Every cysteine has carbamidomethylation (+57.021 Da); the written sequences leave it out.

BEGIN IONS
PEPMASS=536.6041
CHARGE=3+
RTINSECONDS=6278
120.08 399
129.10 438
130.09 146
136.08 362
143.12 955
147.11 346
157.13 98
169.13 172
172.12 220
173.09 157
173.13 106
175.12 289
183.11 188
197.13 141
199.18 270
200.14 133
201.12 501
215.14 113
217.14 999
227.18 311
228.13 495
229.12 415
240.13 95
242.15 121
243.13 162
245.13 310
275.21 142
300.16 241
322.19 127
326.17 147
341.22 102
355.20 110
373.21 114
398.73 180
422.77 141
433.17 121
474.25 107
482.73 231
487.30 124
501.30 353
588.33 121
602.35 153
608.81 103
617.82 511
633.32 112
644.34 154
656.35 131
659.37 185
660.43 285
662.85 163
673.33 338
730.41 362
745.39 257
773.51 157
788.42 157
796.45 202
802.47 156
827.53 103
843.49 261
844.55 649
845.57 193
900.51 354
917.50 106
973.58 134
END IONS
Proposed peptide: MIEPGYDSLTPEKK
P(correct): 99%
Other possibilities: none
PTMs: none | Chemical formula: C71H114N16O24S | Theoretical neutral mass: 1606.7913 Da | Error: -0.5 ppm | Explained intensity: 31% | Cleavages seen: 8 of 13
Peak assignments: y1-H2O at 129.10 | y1-NH3 at 130.09 | immonium Y at 136.08 | y1 at 147.11 | a2 at 217.14 | y4-H2O++ at 242.15 | b2 at 245.13 | y2 at 275.21 | int(PEK) at 355.20 | int(PGYD) at 433.17 | y4 at 501.30 | y5 at 602.35 | y11-H2O++ at 608.81 | y11++ at 617.82 | y12-H2O++ at 673.33 | y7 at 802.47 | y8 at 917.50

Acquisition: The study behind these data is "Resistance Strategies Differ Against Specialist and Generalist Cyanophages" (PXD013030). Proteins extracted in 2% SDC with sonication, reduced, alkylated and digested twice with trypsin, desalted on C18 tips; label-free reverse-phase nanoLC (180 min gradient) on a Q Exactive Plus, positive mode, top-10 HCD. Sample conditions: organism: Synechococcus; treatment: uninfected. Proteins were proteolysed with trypsin. Fragment ions were generated by HCD.